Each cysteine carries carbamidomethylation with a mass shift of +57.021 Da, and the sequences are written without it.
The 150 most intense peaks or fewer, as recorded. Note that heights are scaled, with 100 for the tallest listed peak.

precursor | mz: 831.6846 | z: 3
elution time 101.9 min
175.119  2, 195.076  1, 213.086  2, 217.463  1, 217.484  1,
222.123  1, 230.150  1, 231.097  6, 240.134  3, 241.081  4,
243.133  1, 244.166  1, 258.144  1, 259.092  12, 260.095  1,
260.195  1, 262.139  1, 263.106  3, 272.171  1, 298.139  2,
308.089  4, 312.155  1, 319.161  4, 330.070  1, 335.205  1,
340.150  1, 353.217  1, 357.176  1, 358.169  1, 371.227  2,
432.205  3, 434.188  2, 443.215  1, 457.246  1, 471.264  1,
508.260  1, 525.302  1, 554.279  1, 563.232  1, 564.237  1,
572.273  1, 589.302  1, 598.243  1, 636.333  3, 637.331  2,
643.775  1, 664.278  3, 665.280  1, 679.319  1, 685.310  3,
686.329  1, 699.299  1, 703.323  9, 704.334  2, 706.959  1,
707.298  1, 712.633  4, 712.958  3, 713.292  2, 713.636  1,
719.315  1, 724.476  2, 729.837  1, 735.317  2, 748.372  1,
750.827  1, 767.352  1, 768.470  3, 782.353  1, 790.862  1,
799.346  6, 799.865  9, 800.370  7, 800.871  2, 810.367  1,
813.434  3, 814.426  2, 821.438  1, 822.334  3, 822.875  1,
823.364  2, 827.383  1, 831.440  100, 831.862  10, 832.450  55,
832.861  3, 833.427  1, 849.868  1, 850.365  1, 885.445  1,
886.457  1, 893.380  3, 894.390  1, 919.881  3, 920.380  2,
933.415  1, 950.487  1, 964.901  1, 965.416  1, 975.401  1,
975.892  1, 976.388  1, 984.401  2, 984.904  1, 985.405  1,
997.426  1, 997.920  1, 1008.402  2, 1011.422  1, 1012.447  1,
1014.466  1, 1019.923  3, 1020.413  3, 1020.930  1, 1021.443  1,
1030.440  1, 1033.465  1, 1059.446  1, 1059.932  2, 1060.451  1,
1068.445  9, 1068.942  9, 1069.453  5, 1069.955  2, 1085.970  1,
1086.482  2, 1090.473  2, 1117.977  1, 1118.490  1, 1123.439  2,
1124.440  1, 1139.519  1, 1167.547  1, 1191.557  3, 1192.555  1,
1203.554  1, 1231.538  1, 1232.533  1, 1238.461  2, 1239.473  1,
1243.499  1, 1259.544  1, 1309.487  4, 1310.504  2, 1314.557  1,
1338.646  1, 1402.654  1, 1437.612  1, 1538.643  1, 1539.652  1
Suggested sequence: EEVPAENGETKADDDASATEDGDK
Chance of being right: 99%
Mods: none
Monoisotopic mass: 2492.0310 Da
Mass error: +0.4 ppm
Share of listed intensity explained: 25%
Cleavages seen: 19 of 23
Organism: Danio rerio
Annotation:
231.097: a2
241.081: b2-H2O
259.092: b2
260.095: b2 13C
262.139: y2
298.139: internal-PAE
319.161: y3
340.150: b3-H2O
434.188: y4
563.232: y5
564.237: y5 13C
598.243: internal-PAENGE
664.278: y6
665.280: y6 13C
712.633: y21+++
735.317: y7
822.334: y8
893.380: y9
894.390: y9 13C
919.881: y18++
920.380: y18++ 13C
975.401: y19-H2O++
984.401: y19++
984.904: y19++ 13C
985.405: y19++ 13C2
1008.402: y10
1019.923: y20++
1030.440: b20++
1059.446: y21-H2O++
1059.932: y21-NH3++
1068.445: y21++
1068.942: y21++ 13C
1069.453: y21++ 13C2
1069.955: y21++ 13C3
1117.977: y22++
1123.439: y11
1124.440: y11 13C
1238.461: y12
1239.473: y12 13C
1309.487: y13
1437.612: y14
1538.643: y15
1539.652: y15 13C

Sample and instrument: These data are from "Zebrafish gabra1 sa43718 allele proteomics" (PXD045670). The sample originates from Danio rerio. Proteomics of whole brain homogenates from zebrafish larvae carrying the gabra1 sa43718 nonsense allele compared with wildtype siblings. Pools of nine brains per genotype with two biological replicates were analysed to find proteins with abnormal expression after loss of gabra1 function. Sample details: material: whole brain homogenate. Digested with trypsin. The data come from Q Exactive.